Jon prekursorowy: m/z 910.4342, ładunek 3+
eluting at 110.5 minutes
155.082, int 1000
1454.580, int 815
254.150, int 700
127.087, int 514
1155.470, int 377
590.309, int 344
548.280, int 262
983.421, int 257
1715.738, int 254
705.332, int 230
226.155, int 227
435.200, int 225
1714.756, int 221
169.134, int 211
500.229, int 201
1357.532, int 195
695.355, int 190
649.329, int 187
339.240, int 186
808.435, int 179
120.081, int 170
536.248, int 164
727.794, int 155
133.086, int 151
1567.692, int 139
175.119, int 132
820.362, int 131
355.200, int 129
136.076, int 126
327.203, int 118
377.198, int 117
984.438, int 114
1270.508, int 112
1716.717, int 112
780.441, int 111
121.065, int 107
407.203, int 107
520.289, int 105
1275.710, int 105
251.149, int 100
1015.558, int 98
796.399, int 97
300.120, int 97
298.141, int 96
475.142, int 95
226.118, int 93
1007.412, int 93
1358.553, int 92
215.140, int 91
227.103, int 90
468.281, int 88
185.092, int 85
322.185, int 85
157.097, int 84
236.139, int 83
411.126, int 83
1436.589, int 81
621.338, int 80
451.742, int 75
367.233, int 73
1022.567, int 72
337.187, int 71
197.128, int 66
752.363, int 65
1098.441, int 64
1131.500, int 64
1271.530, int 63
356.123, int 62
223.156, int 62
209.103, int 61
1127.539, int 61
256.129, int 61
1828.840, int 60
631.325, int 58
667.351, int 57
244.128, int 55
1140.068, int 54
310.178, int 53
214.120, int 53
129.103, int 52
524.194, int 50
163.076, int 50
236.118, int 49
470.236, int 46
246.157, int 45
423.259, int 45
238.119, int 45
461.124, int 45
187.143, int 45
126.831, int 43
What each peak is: 175.119 (y1 +R), 246.157 (y2 +A), 377.198 (y3 +M), 590.309 (y5 +NV), 705.332 (y6 +D), 820.362 (y7 +D), 983.421 (y8 +Y), 1098.441 (y9 +D), 1155.470 (y10 +G), 1270.508 (y11 +D), 1357.532 (y12 +S), 1454.580 (y13 +P), 727.794 (y13++), 1567.692 (y14 +L), 1714.756 (y15 +F), 1131.500 (y20++), 155.082 (b2 +GP), 254.150 (b3 +V), 367.233 (b4 +L), 468.281 (b5 +T), 451.742 (b9++), 1015.558 (b10 +I), 1275.710 (b12 +FL), 1127.539 (b21++), 1436.589 (y13-H2O), 236.139 (b3-H2O), 127.087 (a2), 226.155 (a3), 339.240 (a4), 157.097 (internal PS-CO), 169.134 (internal PV-CO), 185.092 (internal PS), 187.143 (internal LT-CO), 197.128 (internal PV), 209.103 (internal AH), 214.120 (internal NV), 215.140 (internal LT), 223.156 (internal HI-CO), 227.103 (internal PE), 251.149 (internal HI), 298.141 (internal PEA), 300.120 (internal PSD), 322.185 (internal AHI), 435.200 (internal PEAH), 548.280 (internal PEAHI), 695.355 (internal PEAHIF), 120.081 (imm. F), 136.076 (imm. Y)
Leading candidate: GPVLTPEAHIFLPSDGDYDDNVMAR
Estimated probability: 99%
Chemical formula: C120H181N31O40S | Explained intensity: 70% | Bond coverage: 20 of 24 | Protein match: FAD-linked oxidoreductase fmqD (fmqD, Q4WLW6) | Position in protein: 39-63 | Residues whose order the peaks leave open: G1-P2, P6-H9

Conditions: Recorded for this sample: strain: CEA10; material: resting conidia. Cleavage enzyme: trypsin. Source instrument: Q Exactive.